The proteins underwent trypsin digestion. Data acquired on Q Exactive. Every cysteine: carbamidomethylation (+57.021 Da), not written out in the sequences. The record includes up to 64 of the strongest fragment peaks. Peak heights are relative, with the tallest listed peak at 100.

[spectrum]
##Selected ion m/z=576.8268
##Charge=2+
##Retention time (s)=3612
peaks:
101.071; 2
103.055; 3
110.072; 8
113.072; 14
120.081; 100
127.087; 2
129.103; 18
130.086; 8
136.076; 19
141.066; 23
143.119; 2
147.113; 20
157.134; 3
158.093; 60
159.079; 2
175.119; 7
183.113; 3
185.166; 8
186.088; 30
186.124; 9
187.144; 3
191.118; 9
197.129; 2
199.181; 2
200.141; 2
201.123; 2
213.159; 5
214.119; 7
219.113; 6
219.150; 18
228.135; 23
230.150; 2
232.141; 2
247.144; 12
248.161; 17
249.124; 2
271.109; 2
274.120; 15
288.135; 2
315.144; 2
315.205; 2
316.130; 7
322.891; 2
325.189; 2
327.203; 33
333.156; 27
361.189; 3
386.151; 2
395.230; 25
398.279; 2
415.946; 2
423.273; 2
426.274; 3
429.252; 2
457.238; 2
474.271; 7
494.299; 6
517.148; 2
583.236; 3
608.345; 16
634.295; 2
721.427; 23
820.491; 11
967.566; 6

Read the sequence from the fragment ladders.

The 2+ precursor ion, m/z 576.8268, has neutral mass 1151.639 Da.

y fragments, read from the C-terminus, starting with one water and one proton (19.018):
y1 147.113: +128.095 = K
y2 248.161: +101.048 = T
y3 395.230: +147.069 = F
y4 494.299: +99.069 = V
y5 608.345: +114.046 = N
y6 721.427: +113.082 = L/I
y7 820.491: +99.064 = V
y8 967.566: +147.075 = F
Last y ion to MH+: 185.08 = a gap (could be A + N, or G + Q, in either order)

b ladder as read from the N-terminus, with a proton (1.007) as the base:
b2 186.088: +185.081 = a gap (could be A + N, or G + Q, in either order)
b3 333.156: +147.068 = F

Putting the steps together: {185.081}FVLNVFTK. This is not a full sequence. L is written for L/I.

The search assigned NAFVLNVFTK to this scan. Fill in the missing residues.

NA weighs 185.080, for the gap of 185.081.
Peptide mass: 1151.634 Da (calculated).

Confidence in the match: 0.99
Assignments: immonium F = 120.081, a2 = 158.093, internal-VLN = 327.203, b2 = 186.088, b3 = 333.156, y3 = 395.230, y6 = 721.427, internal-LN = 228.135, y1 = 147.113, y1-H2O = 129.103, internal-FV-CO = 219.150, y2 = 248.161, y5 = 608.345, internal-FV = 247.144, y7 = 820.491, internal-NV-CO = 186.124, internal-AF-CO = 191.118, y1-NH3 = 130.086, internal-VL-CO = 185.166, internal-FVLN = 474.271, b3-NH3 = 316.130, internal-NV = 214.119, internal-AF = 219.113, y4 = 494.299, y8 = 967.566, internal-VL = 213.159, internal-NVF = 361.189, internal-VLNV = 426.274, y2-H2O = 230.150, internal-FT = 249.124, internal-LN-CO = 200.141, b3-H2O = 315.144